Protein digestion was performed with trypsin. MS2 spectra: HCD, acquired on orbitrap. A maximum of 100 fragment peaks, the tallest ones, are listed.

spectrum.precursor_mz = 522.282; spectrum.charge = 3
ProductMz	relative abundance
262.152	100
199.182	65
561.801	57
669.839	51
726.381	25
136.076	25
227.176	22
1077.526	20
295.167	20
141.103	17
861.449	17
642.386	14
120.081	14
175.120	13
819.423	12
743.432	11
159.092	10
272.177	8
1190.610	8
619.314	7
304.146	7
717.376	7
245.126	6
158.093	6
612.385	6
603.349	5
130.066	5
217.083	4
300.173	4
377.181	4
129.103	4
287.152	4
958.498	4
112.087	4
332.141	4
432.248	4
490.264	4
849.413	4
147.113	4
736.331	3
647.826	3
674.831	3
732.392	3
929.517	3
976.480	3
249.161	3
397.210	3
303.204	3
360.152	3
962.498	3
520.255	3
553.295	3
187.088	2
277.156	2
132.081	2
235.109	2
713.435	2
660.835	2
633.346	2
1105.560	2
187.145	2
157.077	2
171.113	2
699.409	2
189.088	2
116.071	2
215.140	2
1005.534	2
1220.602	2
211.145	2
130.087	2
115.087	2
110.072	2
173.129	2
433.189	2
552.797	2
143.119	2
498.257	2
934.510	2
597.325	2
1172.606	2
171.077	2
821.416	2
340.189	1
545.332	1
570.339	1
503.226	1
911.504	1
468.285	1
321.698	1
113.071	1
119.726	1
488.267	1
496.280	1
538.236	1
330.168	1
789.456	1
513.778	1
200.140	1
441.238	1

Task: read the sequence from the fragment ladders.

Precursor record: m/z 522.282 | charge 3+ | neutral mass 1563.824 Da.

We read the y series from the C-terminus, starting from water plus a proton (19.018):
y1 175.120: +156.102 = R
y2 262.152: +87.032 = S
y3 377.181: +115.029 = D
y4 490.264: +113.083 = L/I
y5 603.349: +113.085 = L/I
y6 732.392: +129.043 = E
y7 819.423: +87.031 = S
From the last y ion up to MH+: 745.41 = a gap, left open

The b-ion series, read from the N-terminus, with a start of 1.007 (one proton):
b2 227.176: +226.169 = a gap consistent with L/I + L/I
b ion 962.498: +735.322 = a gap, left open

From b 227.176, y 819.423 and the neutral mass: 519.24 = a gap, left open

These steps get as far as <226.169><519.24>SELLDSR, leaving the gaps open. Read L as L or I.

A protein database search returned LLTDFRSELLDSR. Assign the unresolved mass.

LL weighs 226.168, for the gap of 226.169.
TDFR weighs 519.244, for the gap of 519.24.
Its calculated mass is 1563.826 Da, and the precursor gives 1563.824.

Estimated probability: 0.99
Marked peaks: 112.087 immonium R-NH3; 120.081 immonium F; 158.093 y1-NH3; 175.120 y1; 187.145 int(LT-CO); 189.088 int(TD-CO); 199.182 a2; 215.140 int(LT); 217.083 int(TD); 227.176 b2; 245.126 y2-NH3; 262.152 y2; 330.168 int(LTD); 360.152 y3-NH3; 377.181 y3; 488.267 y8++; 490.264 y4; 520.255 int(TDFR); 552.797 y9-H2O++; 561.801 y9++; 603.349 y5; 619.314 y10++; 660.835 y11-H2O++; 669.839 y11++; 717.376 y12-H2O++; 726.381 y12++; 732.392 y6; 819.423 y7; 934.510 a8; 958.498 y8-NH3; 962.498 b8; 1105.560 y9-NH3; 1220.602 y10-NH3